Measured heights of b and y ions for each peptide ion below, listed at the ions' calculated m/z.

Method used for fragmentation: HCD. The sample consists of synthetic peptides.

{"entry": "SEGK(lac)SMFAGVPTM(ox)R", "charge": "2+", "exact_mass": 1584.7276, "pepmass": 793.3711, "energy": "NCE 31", "mz": [175.119, 217.082, 274.103, 322.154, 420.184, 474.219, 520.255, 556.765, 561.251, 582.274, 619.323, 632.798, 676.345, 706.315, 747.382, 894.450, 910.398, 967.419, 1025.491, 1066.487, 1112.523, 1369.660], "intensity": [76, 35, 17, 5, 8, 27, 100, 1, 2, 2, 33, 6, 50, 1, 40, 47, 3, 2, 21, 6, 38, 2], "annotation": ["y1", "b2", "b3", "y2", "b7(2+)", "b4", "y4", "y10(2+)", "b5", "b11(2+)", "y5", "b12(2+)", "y6", "b13(2+)", "y7", "y8", "b8", "b9", "y9", "b10", "y10", "y12"]}

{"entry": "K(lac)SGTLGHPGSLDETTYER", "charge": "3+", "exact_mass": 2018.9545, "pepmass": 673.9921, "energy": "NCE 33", "mz": [173.092, 175.119, 288.155, 304.162, 345.177, 377.198, 446.225, 497.751, 568.273, 634.294, 669.320, 702.823, 731.334, 753.389, 787.876, 798.363, 838.400, 858.907, 866.910, 910.427, 913.390, 1026.474, 1113.506, 1170.527, 1267.580, 1404.639, 1461.661], "intensity": [2, 21, 12, 2, 5, 1, 2, 2, 5, 25, 10, 6, 6, 6, 7, 16, 7, 2, 22, 25, 16, 6, 9, 16, 100, 2, 5], "annotation": ["b3(2+)", "y1", "b2", "y2", "b3", "b7(2+)", "b4", "b10(2+)", "y4", "y11(2+)", "y5", "y12(2+)", "y13(2+)", "b7", "y14(2+)", "y6", "y15(2+)", "b16(2+)", "y16(2+)", "y17(2+)", "y7", "y8", "y9", "y10", "y11", "y12", "y13"]}

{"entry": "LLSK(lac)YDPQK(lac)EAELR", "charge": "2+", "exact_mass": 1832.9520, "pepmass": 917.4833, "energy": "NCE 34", "mz": [175.119, 227.175, 288.203, 314.207, 417.246, 488.283, 514.324, 521.780, 617.325, 677.387, 792.414, 817.441, 945.500, 1042.553, 1157.580, 1320.643, 1520.759, 1607.791], "intensity": [9, 9, 9, 3, 3, 6, 2, 6, 7, 1, 1, 6, 3, 100, 28, 30, 4, 9], "annotation": ["y1", "b2", "y2", "b3", "y3", "y4", "b4", "y8(2+)", "y5", "b5", "b6", "y6", "y7", "y8", "y9", "y10", "y11", "y12"]}

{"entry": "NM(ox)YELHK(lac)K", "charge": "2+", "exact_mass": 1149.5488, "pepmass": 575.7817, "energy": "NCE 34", "mz": [147.113, 262.086, 347.229, 363.711, 425.149, 445.243, 484.288, 518.760, 554.192, 597.372, 667.276, 726.414, 804.334, 889.478, 1004.451], "intensity": [20, 55, 57, 2, 6, 8, 47, 15, 7, 37, 2, 43, 4, 100, 2], "annotation": ["y1", "b2", "y2", "y5(2+)", "b3", "y6(2+)", "y3", "y7(2+)", "b4", "y4", "b5", "y5", "b6", "y6", "b7"]}

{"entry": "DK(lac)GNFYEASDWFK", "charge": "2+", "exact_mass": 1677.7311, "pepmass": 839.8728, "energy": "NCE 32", "mz": [147.113, 294.181, 316.150, 373.172, 480.261, 487.215, 595.287, 634.283, 682.320, 753.357, 882.399, 926.389, 1045.463, 1192.531, 1199.485, 1306.574, 1363.595, 1563.711], "intensity": [61, 21, 100, 32, 30, 27, 14, 29, 36, 24, 36, 6, 67, 28, 2, 5, 74, 3], "annotation": ["y1", "y2", "b2", "b3", "y3", "b4", "y4", "b5", "y5", "y6", "y7", "b7", "y8", "y9", "b10", "y10", "y11", "y12"]}